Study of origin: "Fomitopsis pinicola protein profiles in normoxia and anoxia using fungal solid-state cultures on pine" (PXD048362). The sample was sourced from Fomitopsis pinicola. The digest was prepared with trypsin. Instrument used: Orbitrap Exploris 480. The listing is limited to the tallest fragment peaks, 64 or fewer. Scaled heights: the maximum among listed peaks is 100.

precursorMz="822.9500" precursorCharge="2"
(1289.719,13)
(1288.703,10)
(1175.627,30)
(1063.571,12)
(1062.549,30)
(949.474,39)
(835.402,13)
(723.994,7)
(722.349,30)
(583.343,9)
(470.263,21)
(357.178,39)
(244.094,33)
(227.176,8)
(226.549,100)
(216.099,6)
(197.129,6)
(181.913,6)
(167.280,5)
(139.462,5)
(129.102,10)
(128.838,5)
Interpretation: NELLLINIGSTSTGGR (probable, 90%)
Modified residues: none; Molecular formula: C69H121N21O25; Calculated mass: 1643.8842 Da; Precursor mass error: +0.7 ppm; Explained intensity: 58%; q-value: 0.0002; Neutral mass: 1643.885 Da; Residues the ladder does not order: N1-E2, N7-I8, G9-R16
Peak identities:
357.178: b3+
949.474: y10+
244.094: b2+
1062.549: y11+
722.349: y8+
1175.627: y12+
470.263: b4+
1288.703: y13+
583.343: b5+
227.176: int(LL)
216.099: a2+